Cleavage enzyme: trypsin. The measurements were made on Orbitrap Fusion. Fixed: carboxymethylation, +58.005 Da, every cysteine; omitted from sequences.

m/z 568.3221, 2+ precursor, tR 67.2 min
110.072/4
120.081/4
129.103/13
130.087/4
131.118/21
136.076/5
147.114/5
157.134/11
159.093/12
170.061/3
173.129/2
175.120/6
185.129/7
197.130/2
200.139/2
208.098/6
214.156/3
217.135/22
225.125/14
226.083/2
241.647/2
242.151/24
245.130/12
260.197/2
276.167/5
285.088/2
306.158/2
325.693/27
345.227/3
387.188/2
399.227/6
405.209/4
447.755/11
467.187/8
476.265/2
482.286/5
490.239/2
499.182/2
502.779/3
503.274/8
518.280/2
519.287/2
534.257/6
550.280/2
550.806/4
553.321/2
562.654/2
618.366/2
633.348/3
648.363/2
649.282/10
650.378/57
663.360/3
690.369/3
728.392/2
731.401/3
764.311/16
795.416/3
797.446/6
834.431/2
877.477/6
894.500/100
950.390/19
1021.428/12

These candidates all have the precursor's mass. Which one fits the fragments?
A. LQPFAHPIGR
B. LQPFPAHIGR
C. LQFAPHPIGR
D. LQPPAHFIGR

Answer: B

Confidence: firm, 99%
Fragment annotation: {"894.50": "y8", "650.38": "y6", "325.69": "y6(2+)", "242.15": "b2", "217.14": "internal PF-CO", "225.13": "b2-NH3", "245.13": "internal PF", "447.76": "y8(2+)", "503.27": "y9-NH3(2+)", "797.45": "y7", "399.23": "y7(2+)", "175.12": "y1", "877.48": "y8-NH3", "482.29": "y4", "110.07": "Imm-H", "120.08": "Imm-F", "633.35": "y6-NH3", "345.23": "y3", "214.16": "a2", "550.28": "internal PFPAH", "553.32": "y5", "476.27": "internal PAHIG", "306.16": "internal PAH"}
Probably co-isolated: IAWDDEETR [z=2] - b2 185.13, y2 276.17, y3 405.21, y4 534.26, y5 649.28, y6 764.31, y7 950.39, y8 1021.43